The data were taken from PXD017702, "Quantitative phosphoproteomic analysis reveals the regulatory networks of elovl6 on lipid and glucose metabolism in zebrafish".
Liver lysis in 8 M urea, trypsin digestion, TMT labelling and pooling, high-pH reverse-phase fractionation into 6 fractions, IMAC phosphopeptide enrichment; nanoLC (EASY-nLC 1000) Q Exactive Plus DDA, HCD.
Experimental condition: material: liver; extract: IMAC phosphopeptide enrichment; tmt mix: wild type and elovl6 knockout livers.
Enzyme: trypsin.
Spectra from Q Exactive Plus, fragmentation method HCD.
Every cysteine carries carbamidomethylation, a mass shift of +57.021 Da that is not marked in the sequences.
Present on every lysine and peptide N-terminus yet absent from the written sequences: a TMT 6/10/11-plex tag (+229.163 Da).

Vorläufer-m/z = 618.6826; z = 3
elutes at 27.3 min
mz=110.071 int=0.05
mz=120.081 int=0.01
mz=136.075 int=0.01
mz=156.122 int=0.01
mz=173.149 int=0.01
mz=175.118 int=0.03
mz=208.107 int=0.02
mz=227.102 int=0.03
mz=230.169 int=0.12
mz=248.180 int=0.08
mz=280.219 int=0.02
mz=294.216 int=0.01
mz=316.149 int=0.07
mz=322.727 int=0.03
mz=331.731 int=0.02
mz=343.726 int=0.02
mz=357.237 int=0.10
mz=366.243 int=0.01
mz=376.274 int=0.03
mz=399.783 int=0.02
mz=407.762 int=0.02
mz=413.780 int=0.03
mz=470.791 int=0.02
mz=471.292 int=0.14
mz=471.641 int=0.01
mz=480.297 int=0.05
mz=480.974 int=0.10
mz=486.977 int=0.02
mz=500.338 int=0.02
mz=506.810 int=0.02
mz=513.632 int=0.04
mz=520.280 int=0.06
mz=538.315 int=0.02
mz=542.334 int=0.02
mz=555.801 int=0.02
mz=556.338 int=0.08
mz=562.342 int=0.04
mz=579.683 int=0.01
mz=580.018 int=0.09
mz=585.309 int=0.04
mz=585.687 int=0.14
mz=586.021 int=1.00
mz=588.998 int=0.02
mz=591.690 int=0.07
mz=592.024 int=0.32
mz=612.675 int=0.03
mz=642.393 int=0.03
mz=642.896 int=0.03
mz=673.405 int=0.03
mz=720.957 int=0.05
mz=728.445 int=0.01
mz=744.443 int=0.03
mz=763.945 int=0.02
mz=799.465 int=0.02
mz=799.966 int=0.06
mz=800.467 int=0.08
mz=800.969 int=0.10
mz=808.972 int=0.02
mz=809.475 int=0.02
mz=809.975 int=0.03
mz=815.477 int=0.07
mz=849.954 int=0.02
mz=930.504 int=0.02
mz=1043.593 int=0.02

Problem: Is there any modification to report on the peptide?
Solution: Yes. Reportable: phosphorylation on S3.

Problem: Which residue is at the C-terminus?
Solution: The residue is alanine (A).

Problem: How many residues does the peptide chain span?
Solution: Peptide length = 11 residues.

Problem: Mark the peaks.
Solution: y3 +PEA (316.149), y4 +K (673.405), y5 +A (744.443), y6 +A (815.477), y7 +D (930.504), y8 +L (1043.593), b1 2+ +K (294.216), b2 2+ +G (322.727), b5 2+ +S(ph)LD (520.280), b6 2+ +A (555.801), b3-H3PO4 2+ (357.237), b4-H3PO4 2+ (413.780), b5-H3PO4 2+ (471.292), b6-H3PO4 2+ (506.810), b7-H3PO4 2+ (542.334), b8-H3PO4 2+ (720.957), p-H3PO4 3+ (586.021), p-H2O 3+ (612.675), int. PE (227.102), int. AAK (500.338), tag ion (230.169)

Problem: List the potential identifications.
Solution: {"KGS(ph)LDAAKPEA": "99%"}

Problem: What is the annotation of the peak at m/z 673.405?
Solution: m/z: 673.405 | Ion: y4 | Description: the last 4 residues (KPEA), charge 1+

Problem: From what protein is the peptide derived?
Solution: Gap junction Cx32.2 protein (cx32.2, Q7T047), residues 267 to 277.